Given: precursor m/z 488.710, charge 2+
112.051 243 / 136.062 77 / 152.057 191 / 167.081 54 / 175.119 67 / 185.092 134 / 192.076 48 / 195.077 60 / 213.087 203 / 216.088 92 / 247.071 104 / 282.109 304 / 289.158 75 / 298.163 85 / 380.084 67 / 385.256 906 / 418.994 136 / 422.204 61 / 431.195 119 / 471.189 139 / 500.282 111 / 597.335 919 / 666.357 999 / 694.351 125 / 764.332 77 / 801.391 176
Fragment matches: y1 175.119, a2 185.092, b2-H2O 195.077, b2 213.087, b3-H3PO4 282.109, b3 380.084, y3 385.256, y7++ 431.195, y4 500.282, y5 597.335, y6-H3PO4 666.357, y6 764.332
Best hit: DPS(+79.97)PDPLR
Conf.: confident
Next best: nothing close
PTMs: phosphorylation on S3; Theoretical neutral mass: 975.4063 Da; Intensity explained: 71%; Backbone bonds with an ion: 6 of 7; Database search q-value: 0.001; Neutral mass: 975.405 Da; Residues whose order the peaks leave open: P6-L7

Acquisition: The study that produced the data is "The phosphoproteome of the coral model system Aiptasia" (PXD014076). The sample is from Exaiptasia diaphana. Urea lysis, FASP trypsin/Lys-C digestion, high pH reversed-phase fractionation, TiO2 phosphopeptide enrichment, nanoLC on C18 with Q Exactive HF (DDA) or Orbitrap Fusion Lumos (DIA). Sample conditions: material: whole anemones; extract: TiO2 phosphopeptide enrichment after high pH fractionation. The protease here was trypsin. Note that fragments of known charge are reported as if singly charged.